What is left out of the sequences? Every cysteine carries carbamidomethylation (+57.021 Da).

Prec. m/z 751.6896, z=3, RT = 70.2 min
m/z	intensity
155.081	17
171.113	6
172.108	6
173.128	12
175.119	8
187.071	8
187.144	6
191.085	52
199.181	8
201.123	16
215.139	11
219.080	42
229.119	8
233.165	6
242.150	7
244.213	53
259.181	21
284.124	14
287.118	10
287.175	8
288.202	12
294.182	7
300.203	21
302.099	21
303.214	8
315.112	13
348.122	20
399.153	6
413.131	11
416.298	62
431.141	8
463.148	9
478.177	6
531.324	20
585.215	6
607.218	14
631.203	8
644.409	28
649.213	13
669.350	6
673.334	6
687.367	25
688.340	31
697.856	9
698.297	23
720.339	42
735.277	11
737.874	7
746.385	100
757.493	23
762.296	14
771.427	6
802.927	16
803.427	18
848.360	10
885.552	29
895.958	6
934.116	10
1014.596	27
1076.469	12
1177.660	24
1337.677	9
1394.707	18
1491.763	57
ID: M[Oxidation]AEDADLPGCYEQLLDIRK (high, 99%)
Precursor mass error: +0.7 ppm
Share of listed intensity explained: 70%
Bonds covered: 15 of 18
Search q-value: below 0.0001
Protein match: Pyruvate, phosphate dikinase (PPDK, P37213)
Stretches of unproven order: M1-A2, A5-D6, R18-K19
Identified fragments:
746.39  y12²⁺
416.30  y3
1491.76  y12
191.09  a2
219.08  b2
885.55  y7
644.41  y5
1014.60  y8
1177.66  y9
757.49  y6
698.30  b7-CH4SO
302.10  internal DAD
348.12  b3
531.32  y4
803.43  y13²⁺ 13C
1394.71  y11
155.08  b2-CH4SO
802.93  y13²⁺
201.12  internal DL-CO
607.22  internal PGCYE
762.30  b7
284.12  b3-CH4SO
649.21  b6
315.11  internal PGC
735.28  internal PGCYEQ
463.15  b4
697.86  y11²⁺
1337.68  y10
303.21  y2
431.14  internal EDAD
631.20  b6-H2O
187.07  internal DA
229.12  internal DL
737.87  y12-NH3²⁺
242.15  internal QL
669.35  y10²⁺
585.22  b6-CH4SO
478.18  internal PGCY
895.96  y15²⁺
399.15  b4-CH4SO

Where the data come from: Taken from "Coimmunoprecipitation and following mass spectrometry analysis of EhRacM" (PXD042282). The sample is from Entamoeba histolytica HM-1:IMSS. Recorded for this sample: strain: HM-1:IMSS; material: trophozoites; genotype: HA-EhRacM overexpression; treatment: DSP crosslinking; medium: BIS medium; extract: anti-HA co-immunoprecipitation eluate. Protein digestion was performed with trypsin. Analysis was carried out on Orbitrap Fusion Lumos.